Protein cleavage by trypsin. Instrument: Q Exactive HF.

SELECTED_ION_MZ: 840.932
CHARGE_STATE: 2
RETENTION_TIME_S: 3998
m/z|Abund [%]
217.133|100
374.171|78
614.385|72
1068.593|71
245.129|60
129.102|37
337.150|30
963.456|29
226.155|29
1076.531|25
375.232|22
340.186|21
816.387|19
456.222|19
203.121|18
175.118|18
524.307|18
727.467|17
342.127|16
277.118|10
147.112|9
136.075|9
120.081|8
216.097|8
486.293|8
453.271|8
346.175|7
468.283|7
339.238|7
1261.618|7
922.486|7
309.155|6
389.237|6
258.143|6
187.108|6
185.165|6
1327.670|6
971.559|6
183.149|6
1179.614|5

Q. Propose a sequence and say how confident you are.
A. [-17.0265]-QQPFEPEDIPKIEK
Match confidence: secure, 99%

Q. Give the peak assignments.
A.
120.08: immonium F
129.10: y1-H2O
147.11: y1
258.14: y2-H2O
309.16: a3
337.15: b3
339.24: internal IPK
342.13: internal PED
374.17: internal PFE
389.24: y3
468.28: internal PKIE
614.39: y5
727.47: y6
1068.59: y9
1179.61: y10-H2O
1327.67: y11-NH3

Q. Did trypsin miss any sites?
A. The count is 1, after K11.

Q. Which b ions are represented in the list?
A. b3.

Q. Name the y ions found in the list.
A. y1, y3, y5, y6 and y9.